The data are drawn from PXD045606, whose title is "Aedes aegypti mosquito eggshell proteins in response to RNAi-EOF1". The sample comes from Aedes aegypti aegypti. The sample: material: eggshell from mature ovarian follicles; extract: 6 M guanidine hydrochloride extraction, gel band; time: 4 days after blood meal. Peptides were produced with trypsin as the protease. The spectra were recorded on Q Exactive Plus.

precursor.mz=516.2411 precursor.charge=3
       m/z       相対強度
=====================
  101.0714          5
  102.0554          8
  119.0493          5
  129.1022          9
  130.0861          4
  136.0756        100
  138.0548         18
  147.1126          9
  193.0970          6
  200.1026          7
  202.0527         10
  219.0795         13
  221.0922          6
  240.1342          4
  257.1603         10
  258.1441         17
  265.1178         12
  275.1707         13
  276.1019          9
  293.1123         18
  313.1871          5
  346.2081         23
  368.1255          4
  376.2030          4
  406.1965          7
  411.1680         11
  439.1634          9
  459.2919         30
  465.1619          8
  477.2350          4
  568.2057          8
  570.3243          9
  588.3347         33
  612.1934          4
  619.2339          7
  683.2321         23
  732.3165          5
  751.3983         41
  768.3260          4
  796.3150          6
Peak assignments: 147.1126 y1, 275.1707 y2, 346.2081 y3, 459.2919 y4, 588.3347 y5, 751.3983 y6, 376.2030 y6++, 219.0795 b2, 276.1019 b3, 439.1634 b4, 568.2057 b5, 683.2321 b6, 796.3150 b7, 129.1022 y1-H2O, 130.0861 y1-NH3, 257.1603 y2-H2O, 258.1441 y2-NH3, 570.3243 y5-H2O, 619.2339 b6-CH4SO, 732.3165 b7-CH4SO, 411.1680 a4, 768.3260 a7, 193.0970 GY-CO internal, 200.1026 AQ internal, 221.0922 GY internal, 265.1178 YE-CO internal, 293.1123 YE internal, 313.1871 LAQ internal, 368.1255 M[Oxidation]GY internal, 406.1965 IYE internal, 465.1619 GYED internal, 477.2350 YELA internal, 101.0714 imm Q, 102.0554 imm E, 136.0756 imm Y
First choice: AM[Oxidation]GYEDIYELAQK (confidence 0.99)
PTMs: oxidation on M2; Elemental formula: C68H103N15O24S; Share of listed intensity explained: 92%; Neutral mass: 1545.701 Da